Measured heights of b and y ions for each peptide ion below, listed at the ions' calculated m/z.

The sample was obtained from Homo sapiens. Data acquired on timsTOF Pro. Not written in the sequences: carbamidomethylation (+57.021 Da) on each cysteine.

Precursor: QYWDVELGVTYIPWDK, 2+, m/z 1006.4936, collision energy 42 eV
292.13	39	b2+
448.22	27	y3+
478.21	23	b3+
545.27	100	y4+
593.24	36	b4+
658.36	21	y5+
692.30	17	b5+
821.35	25	b6+
821.42	18	y6+
922.47	36	y7+
934.43	13	b7+
991.45	31	b8+
1021.54	12	y8+
1078.56	21	y9+
1090.52	23	b9+
1191.64	9	y10+
1320.68	27	y11+
1467.72	25	b12+

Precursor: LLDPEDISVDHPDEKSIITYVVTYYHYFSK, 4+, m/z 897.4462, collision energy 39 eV
227.18	63	b2+
342.20	73	b3+
381.21	61	y3+
544.28	68	y4+
554.76	91	y8++
604.29	66	y9++
653.83	35	y10++
681.34	58	y5+
785.88	60	y12++
842.42	62	y13++
844.40	41	y6+
895.93	21	b16++
1007.46	27	y7+
1071.05	81	y17++
1108.51	46	y8+
1190.60	49	b21++
1207.58	21	y9+
1245.62	100	y20++
1570.76	33	y12+

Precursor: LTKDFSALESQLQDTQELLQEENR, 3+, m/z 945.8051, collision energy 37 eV
289.16	44	y2+
418.20	43	y3+
547.25	45	y4+
605.33	47	b5+
630.31	98	y10++
667.35	21	b12++
675.31	72	y5+
788.39	99	y6+
788.90	50	b14++
901.47	58	y7+
915.95	100	y15++
967.97	54	b17++
980.47	62	y16++
1005.53	17	b9+
1024.51	58	b18++
1030.52	42	y8+
1158.57	29	y9+
1259.62	34	y10+
1274.13	37	b22++
1333.70	29	b12+

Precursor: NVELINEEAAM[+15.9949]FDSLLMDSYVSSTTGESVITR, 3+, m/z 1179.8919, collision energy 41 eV
456.25	64	b4+
488.32	38	y4+
569.33	60	b5+
575.35	100	y5+
683.37	55	b6+
761.42	50	y7+
862.46	61	y8+
866.91	71	y16++
941.46	44	b8+
963.51	81	y9+
1012.49	46	b9+
1083.53	44	b10+
1137.57	37	y11+
1228.07	84	y22++

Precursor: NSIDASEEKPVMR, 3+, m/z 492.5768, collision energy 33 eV
306.16	6	y2+
405.23	61	y3+
444.73	77	y7++
502.28	100	y4+
523.77	84	y9++
581.28	56	y10++
630.38	52	y5+
759.42	96	y6+
888.46	58	y7+
975.49	46	y8+
1161.56	29	y10+

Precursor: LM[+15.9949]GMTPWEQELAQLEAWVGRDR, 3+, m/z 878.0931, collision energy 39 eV
261.13	72	b2+
318.15	51	b3+
430.23	76	y7++
449.19	48	b4+
550.24	43	b5+
788.42	42	y6+
900.46	42	y15++
962.41	24	b8+
988.50	42	y8+
993.50	36	y16++
1042.02	100	y17++
1092.55	49	y18++
1186.58	33	y20++
1219.51	13	b10+
1229.58	34	b21++

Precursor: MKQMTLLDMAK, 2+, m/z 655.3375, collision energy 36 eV
260.14	93	b2+
388.20	85	b3+
464.22	57	y4+
519.24	42	b4+
577.30	90	y5+
690.39	48	y6+
733.37	44	b6+
791.43	66	y7+
922.47	100	y8+
1050.53	59	y9+

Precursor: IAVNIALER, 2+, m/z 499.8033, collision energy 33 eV
398.24	39	b4+
417.25	74	y3+
488.28	66	y4+
582.36	40	b6+
601.37	70	y5+
715.41	88	y6+
814.48	63	y7+
885.52	100	y8+

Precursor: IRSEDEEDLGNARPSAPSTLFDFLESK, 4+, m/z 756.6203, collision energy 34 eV
301.15	48	b5++
363.19	40	y3+
365.67	36	b6++
430.19	53	b7++
443.22	43	y7++
476.27	24	y4+
486.27	20	b4+
487.71	54	b8++
601.29	75	b5+
623.34	34	y5+
642.33	81	y11++
730.34	25	b6+
738.37	33	y6+
835.39	42	b15++
859.38	33	b7+
870.91	85	b16++
883.46	30	y16++
885.44	100	y7+
940.48	56	y17++
962.95	35	b18++
968.99	51	y18++
974.41	27	b8+
998.52	22	y8+
1013.48	43	b19++
1070.02	30	b20++
1087.49	21	b9+
1099.57	19	y9+
1144.51	28	b10+
1147.57	38	y21++
1201.07	19	b22++
1274.60	60	b23++

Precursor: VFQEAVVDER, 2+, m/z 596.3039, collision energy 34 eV
304.16	69	y2+
419.19	34	y3+
518.26	41	y4+
575.28	44	b5+
617.33	52	y5+
688.36	100	y6+
817.41	60	y7+
945.46	33	y8+
1092.53	43	y9+

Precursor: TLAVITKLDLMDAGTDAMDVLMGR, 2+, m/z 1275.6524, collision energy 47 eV
286.18	100	b3+
363.18	48	y3+
476.26	40	y4+
840.56	29	b8+
1314.73	48	b12+

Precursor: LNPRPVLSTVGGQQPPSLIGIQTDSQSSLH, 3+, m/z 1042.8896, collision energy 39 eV
501.73	8	y9++
677.41	36	b6+
724.40	79	b14++
840.43	46	y16++
978.06	92	b19++
978.57	78	b9+
1063.11	60	b21++
1125.57	100	y22++
1134.66	22	b11+
1172.55	45	y11+
1429.75	48	b28++
1447.80	9	b14+

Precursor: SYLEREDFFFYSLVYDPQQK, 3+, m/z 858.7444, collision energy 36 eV
500.28	51	y4+
615.31	48	y5+
694.35	34	y11++
749.34	76	b11++
778.37	74	y6+
792.85	71	b12++
877.44	71	y7+
990.53	54	y8+
1040.47	46	b8+
1162.57	47	y18++
1214.56	100	b19++
1240.62	33	y10+
1334.61	47	b10+
1497.67	41	b11+

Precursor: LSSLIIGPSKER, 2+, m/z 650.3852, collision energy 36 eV
288.16	27	b3+
304.16	31	y2+
401.24	24	b4+
514.32	20	b5+
519.29	13	y4+
616.34	30	y5+
673.36	100	y6+
786.45	22	y7+
899.53	22	y8+
1012.61	13	y9+
1099.65	13	y10+
1186.68	9	y11+